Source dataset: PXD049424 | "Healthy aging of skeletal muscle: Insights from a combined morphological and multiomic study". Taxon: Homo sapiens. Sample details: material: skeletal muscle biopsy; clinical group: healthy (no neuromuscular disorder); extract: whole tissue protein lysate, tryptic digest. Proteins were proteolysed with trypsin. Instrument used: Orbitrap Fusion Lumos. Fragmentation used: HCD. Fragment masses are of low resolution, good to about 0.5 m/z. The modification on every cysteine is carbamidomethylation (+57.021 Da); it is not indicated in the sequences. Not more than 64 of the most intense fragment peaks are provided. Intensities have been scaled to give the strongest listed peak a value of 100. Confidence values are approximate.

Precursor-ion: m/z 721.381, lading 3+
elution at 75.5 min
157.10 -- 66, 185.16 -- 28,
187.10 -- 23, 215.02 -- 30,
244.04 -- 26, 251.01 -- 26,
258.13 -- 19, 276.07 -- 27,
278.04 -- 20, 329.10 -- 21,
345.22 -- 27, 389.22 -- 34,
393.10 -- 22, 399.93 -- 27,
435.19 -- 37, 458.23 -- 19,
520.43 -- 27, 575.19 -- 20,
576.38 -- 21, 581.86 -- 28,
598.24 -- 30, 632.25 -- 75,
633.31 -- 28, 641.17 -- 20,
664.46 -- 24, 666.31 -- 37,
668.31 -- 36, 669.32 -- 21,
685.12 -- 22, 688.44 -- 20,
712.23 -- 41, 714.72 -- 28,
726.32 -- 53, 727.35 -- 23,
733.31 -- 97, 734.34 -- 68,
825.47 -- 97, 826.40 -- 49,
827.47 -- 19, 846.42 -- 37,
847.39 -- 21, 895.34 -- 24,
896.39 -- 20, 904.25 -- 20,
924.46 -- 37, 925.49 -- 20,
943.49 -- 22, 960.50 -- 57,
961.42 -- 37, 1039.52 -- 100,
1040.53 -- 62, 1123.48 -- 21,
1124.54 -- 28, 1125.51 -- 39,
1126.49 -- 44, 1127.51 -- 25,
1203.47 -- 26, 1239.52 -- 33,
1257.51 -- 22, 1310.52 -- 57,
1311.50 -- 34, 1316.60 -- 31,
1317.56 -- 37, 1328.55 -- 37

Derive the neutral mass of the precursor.
2161.121 Da, where the mass equals 3 times (m/z − 1.00728).

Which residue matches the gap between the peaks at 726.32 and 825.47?
The difference is 99.15, which corresponds to valine (V), residue mass 99.07.

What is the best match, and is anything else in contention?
{"ALIHYAGVVDYNITGWLEK": 0.99}

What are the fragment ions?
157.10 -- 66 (a2), 185.16 -- 28 (b2),
187.10 -- 23 (none), 215.02 -- 30 (none),
244.04 -- 26 (none), 251.01 -- 26 (none),
258.13 -- 19 (y2-H2O), 276.07 -- 27 (y2),
278.04 -- 20 (none), 329.10 -- 21 (none),
345.22 -- 27 (none), 389.22 -- 34 (y3),
393.10 -- 22 (none), 399.93 -- 27 (none),
435.19 -- 37 (b4), 458.23 -- 19 (none),
520.43 -- 27 (b10^2+), 575.19 -- 20 (y4),
576.38 -- 21 (none), 581.86 -- 28 (none),
598.24 -- 30 (b5), 632.25 -- 75 (y5),
633.31 -- 28 (y5 iso1), 641.17 -- 20 (none),
664.46 -- 24 (none), 666.31 -- 37 (none),
668.31 -- 36 (none), 669.32 -- 21 (none),
685.12 -- 22 (none), 688.44 -- 20 (none),
712.23 -- 41 (none), 714.72 -- 28 (none),
726.32 -- 53 (b7), 727.35 -- 23 (b7 iso1),
733.31 -- 97 (y6), 734.34 -- 68 (none),
825.47 -- 97 (b8), 826.40 -- 49 (b8 iso1),
827.47 -- 19 (none), 846.42 -- 37 (y7),
847.39 -- 21 (y7 iso1), 895.34 -- 24 (none),
896.39 -- 20 (none), 904.25 -- 20 (none),
924.46 -- 37 (b9), 925.49 -- 20 (b9 iso1),
943.49 -- 22 (none), 960.50 -- 57 (y8),
961.42 -- 37 (y8 iso1), 1039.52 -- 100 (b10),
1040.53 -- 62 (b10 iso1), 1123.48 -- 21 (y9),
1124.54 -- 28 (none), 1125.51 -- 39 (none),
1126.49 -- 44 (none), 1127.51 -- 25 (none),
1203.47 -- 26 (none), 1239.52 -- 33 (none),
1257.51 -- 22 (none), 1310.52 -- 57 (none),
1311.50 -- 34 (none), 1316.60 -- 31 (b12),
1317.56 -- 37 (none), 1328.55 -- 37 (none)